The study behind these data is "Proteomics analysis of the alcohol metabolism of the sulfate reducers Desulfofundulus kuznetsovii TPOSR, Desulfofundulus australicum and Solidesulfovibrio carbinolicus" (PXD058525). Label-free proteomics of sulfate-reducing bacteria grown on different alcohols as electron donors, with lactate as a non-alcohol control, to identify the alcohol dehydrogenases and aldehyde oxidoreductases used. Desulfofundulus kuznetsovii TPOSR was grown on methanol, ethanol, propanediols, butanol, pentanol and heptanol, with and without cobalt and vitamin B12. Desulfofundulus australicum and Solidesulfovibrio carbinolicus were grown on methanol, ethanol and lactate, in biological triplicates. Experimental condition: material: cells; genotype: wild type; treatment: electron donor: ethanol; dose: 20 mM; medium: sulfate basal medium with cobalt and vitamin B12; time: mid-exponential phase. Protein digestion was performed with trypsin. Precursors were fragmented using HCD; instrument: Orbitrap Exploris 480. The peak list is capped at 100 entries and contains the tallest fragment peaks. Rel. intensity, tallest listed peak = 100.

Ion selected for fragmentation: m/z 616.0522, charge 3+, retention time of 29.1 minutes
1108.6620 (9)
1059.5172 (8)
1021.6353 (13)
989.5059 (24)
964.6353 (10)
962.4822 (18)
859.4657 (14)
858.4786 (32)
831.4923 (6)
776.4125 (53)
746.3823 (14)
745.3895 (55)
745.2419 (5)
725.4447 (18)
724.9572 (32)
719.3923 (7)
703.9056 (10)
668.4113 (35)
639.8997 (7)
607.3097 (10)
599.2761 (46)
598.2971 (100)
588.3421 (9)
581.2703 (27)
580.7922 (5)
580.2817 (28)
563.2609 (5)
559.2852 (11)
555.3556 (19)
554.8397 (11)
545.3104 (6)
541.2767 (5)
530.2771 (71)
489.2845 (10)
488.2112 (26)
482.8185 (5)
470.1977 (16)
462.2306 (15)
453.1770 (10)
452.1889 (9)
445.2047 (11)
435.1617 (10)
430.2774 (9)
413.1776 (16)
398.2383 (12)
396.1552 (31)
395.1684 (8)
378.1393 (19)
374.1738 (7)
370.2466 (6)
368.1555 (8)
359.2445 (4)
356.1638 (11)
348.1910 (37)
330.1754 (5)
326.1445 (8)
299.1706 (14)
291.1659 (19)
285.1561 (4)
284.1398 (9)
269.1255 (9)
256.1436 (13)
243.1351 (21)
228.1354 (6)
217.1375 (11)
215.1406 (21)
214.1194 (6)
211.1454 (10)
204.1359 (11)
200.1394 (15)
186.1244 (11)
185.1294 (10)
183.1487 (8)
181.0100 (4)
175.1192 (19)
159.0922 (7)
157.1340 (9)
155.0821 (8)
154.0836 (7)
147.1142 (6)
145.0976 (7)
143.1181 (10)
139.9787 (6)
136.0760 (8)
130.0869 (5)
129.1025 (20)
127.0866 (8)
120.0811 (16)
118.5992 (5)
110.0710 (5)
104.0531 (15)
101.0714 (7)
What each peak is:
- y1+ +R, 175.1192
- y3+ +AL, 359.2445
- y5+ +PV, 555.3556
- y9+, 964.6353
- y9++, 482.8185
- y10+ +G, 1021.6353
- y11+ +S, 1108.6620
- y11++, 554.8397
- y13++ +GL, 639.8997
- y14++ +G, 668.4113
- y15++ +I, 724.9572
- y17++ +NV, 831.4923
- b2+ +LA, 185.1294
- b3+ +N, 299.1706
- b4+ +V, 398.2383
- a2+, 157.1340
- a4+, 370.2466
Suggested sequence: LANVIGGLSGPAIKPVALR
Match probability: 99%
Lower-ranked matches: -
Chemical formula: C84H148N24O22
Monoisotopic mass: 1845.1200 Da
Share of listed intensity explained: 16%
Backbone bonds with an ion: 11 of 18